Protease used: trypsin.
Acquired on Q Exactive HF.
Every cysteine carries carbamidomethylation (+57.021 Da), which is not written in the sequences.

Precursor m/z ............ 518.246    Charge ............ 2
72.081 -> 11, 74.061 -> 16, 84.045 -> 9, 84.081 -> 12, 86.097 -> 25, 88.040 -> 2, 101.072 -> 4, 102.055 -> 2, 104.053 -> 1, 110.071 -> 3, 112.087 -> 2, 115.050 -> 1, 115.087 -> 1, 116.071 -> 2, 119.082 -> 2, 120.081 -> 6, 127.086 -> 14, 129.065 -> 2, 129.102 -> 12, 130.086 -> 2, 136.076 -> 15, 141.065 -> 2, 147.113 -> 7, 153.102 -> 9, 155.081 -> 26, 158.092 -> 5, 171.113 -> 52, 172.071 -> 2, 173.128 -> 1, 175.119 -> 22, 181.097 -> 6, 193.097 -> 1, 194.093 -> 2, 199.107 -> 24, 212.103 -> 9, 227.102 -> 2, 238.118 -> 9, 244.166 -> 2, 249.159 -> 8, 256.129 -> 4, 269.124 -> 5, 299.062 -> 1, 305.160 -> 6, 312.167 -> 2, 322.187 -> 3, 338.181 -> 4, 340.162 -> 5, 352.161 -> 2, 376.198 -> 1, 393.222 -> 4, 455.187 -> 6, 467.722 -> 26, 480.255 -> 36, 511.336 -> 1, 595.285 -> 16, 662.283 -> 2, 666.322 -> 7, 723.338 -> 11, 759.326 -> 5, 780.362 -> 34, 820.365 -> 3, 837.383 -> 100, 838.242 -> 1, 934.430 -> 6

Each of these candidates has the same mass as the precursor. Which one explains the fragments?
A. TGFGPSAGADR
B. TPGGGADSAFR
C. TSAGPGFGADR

B, peptide TPGGGADSAFR. The matched b and y ions number 3 for A, 13 for B and 3 for C.

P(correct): 0.99
Annotated peaks:
- 837.383: y9
- 171.113: a2
- 480.255: y4
- 780.362: y8
- 155.081: internal-PG
- 467.722: y10(2+)
- 199.107: b2
- 175.119: y1
- 74.061: a1
- 595.285: y5
- 127.086: internal-PG-CO
- 723.338: y7
- 238.118: b3-H2O
- 212.103: internal-PGG
- 666.322: y6
- 455.187: internal-PGGGAD
- 120.081: F immonium
- 934.430: y10
- 305.160: y2-NH3
- 181.097: b2-H2O
- 269.124: internal-PGGG
- 340.162: internal-PGGGA
- 158.092: y1-NH3
- 256.129: b3
- 393.222: y3
- 101.072: internal-GA-CO
- 322.187: y2
- 820.365: y9-NH3
- 172.071: internal-GGG
- 129.065: internal-GA
- 112.087: R-NH3 immonium
- 352.161: b5-H2O
- 88.040: D immonium
- 376.198: y3-NH3
- 115.050: internal-GG